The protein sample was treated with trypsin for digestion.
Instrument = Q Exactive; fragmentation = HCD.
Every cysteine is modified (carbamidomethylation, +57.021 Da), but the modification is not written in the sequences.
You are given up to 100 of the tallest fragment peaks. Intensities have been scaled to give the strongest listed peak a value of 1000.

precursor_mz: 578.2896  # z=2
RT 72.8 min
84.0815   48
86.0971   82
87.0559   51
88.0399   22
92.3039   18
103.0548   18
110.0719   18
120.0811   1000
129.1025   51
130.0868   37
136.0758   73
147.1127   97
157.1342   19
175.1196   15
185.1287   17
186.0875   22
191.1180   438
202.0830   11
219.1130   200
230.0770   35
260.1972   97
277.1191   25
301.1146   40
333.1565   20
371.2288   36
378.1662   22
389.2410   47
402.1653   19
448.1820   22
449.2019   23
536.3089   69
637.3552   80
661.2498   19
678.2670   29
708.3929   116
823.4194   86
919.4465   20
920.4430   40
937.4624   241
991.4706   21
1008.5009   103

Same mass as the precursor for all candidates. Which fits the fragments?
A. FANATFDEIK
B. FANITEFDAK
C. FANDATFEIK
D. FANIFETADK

Candidate C. Ion types: b and y; matched: 8 for A, 6 for B, 12 for C and 6 for D.

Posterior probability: 0.99
Assignments: imm(K-NH3) 84.0815, imm(L/I) 86.0971, imm(N) 87.0559, imm(D) 88.0399, imm(F) 120.0811, y1-H2O 129.1025, y1-NH3 130.0868, y1 147.1127, int. AN 186.0875, a2 191.1180, int. ND-CO 202.0830, b2 219.1130, int. ND 230.0770, y2 260.1972, int. FE 277.1191, int. AND 301.1146, b3 333.1565, y3-H2O 371.2288, int. TFE 378.1662, y3 389.2410, int. NDAT 402.1653, b4 448.1820, int. ATFE 449.2019, y4 536.3089, y5 637.3552, y6 708.3929, y7 823.4194, y8-H2O 919.4465, y8-NH3 920.4430, y8 937.4624, y9 1008.5009